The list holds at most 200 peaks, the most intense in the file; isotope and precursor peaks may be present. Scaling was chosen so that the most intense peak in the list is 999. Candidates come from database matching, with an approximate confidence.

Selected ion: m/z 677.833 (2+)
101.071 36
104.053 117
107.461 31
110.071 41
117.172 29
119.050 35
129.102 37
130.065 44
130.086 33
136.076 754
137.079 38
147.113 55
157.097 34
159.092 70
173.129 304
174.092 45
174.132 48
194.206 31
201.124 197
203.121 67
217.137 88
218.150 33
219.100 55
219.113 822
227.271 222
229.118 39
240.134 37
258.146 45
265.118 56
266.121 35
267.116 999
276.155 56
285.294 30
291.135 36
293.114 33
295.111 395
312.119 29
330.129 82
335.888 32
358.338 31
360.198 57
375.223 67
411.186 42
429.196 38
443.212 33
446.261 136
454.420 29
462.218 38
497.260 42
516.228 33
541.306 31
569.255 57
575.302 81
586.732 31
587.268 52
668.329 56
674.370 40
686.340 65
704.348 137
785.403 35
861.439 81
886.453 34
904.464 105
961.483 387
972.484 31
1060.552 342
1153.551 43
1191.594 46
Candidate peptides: {"YMVGSIEEAVEK": "confident, 99%"}
Modifications: none
Elemental formula: C59H95N13O21S
Monoisotopic mass: 1353.6486 Da
Cleavages seen: 10 of 11
Specificity: one end was not made by the enzyme
Residues the ladder does not order: S5-I6
Annotation:
  104.053 imm M
  129.102 y1-H2O
  130.086 y1-NH3
  136.076 imm Y
  137.079 imm Y M+1
  147.113 y1
  157.097 internal VG
  173.129 internal SI-CO
  174.132 internal SI-CO M+1
  201.124 internal SI
  229.118 internal VE
  258.146 y2-H2O
  267.116 a2
  276.155 y2
  295.111 b2
  312.119 internal EEA-H2O
  330.129 internal EEA
  375.223 y3
  429.196 internal EEAV
  443.212 internal IEEA
  446.261 y4
  575.302 y5
  686.340 y6-H2O
  704.348 y6
  886.453 y8-H2O
  904.464 y8
  961.483 y9
  1060.552 y10
  1191.594 y11

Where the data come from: Enzyme: trypsin. Spectra were acquired by HCD fragmentation.